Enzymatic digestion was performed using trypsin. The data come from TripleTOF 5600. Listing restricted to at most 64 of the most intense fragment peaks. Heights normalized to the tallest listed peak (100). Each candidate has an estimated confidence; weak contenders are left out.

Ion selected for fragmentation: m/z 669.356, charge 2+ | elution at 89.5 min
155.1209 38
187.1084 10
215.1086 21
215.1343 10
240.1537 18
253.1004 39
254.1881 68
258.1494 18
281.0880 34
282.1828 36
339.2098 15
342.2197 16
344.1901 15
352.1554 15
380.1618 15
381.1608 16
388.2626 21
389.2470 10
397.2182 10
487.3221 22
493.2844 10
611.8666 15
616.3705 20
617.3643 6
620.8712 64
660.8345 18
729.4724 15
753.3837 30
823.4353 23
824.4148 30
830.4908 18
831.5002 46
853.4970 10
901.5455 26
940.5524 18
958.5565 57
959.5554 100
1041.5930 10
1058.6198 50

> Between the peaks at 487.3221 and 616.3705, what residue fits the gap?
The gap amounts to 129.0484; the matching residue is glutamate (E) at residue mass 129.0426.

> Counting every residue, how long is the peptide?
The peptide has 12 residues.

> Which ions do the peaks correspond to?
{"258.15": "y2-NH3", "281.09": "b2", "282.18": "b3-H3PO4", "380.16": "b3", "388.26": "y3", "487.32": "y4", "616.37": "y5", "660.83": "prec-NH3^2", "830.49": "y7", "901.55": "y8", "940.55": "y9-H2O", "958.56": "y9"}

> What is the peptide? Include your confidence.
{"S[Phospho]IVGATLEVIQK": "almost certain, 99%"}

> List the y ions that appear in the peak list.
y3, y4, y5, y7, y8 and y9.